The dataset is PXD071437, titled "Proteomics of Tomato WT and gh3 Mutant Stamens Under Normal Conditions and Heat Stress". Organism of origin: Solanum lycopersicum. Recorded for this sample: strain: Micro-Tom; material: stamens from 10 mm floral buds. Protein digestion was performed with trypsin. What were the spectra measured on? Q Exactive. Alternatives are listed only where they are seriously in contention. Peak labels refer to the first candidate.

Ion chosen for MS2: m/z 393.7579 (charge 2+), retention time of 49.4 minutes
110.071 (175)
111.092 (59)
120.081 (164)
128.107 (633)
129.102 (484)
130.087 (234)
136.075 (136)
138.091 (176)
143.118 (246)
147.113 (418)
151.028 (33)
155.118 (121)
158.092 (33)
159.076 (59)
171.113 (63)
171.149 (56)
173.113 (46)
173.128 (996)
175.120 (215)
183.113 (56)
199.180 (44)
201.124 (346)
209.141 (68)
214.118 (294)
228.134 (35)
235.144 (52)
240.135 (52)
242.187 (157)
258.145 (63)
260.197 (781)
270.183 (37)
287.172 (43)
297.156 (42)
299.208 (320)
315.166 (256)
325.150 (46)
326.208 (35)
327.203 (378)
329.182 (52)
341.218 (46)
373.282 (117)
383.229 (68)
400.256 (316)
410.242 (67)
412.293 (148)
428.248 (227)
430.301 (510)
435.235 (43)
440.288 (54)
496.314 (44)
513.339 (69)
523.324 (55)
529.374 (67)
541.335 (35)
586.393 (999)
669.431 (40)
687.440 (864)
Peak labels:
129.102: y1-H2O
130.087: y1-NH3
143.118: int. GI-CO
147.113: y1
159.076: int. TG
171.113: int. GI
173.128: a2
183.113: b2-H2O
201.124: b2
214.118: int. GVG
240.135: b3-H2O
242.187: y2-H2O
258.145: b3
260.197: y2
270.183: int. VGI
315.166: int. TGVG
327.203: int. GVGI
373.282: y3
412.293: y4-H2O
430.301: y4
529.374: y5
586.393: y6
669.431: y7-H2O
687.440: y7
Putative peptide: VTGVGILK - 99%
Chemical formula: C36H67N9O10
Theoretical neutral mass: 785.5011 Da
Error: +0.2 ppm
Matched intensity: 68%
Protein: Uncharacterized protein (A0A3Q7HV28)
Location: 304-311
Organism: Solanum lycopersicum
Order taken from the database: none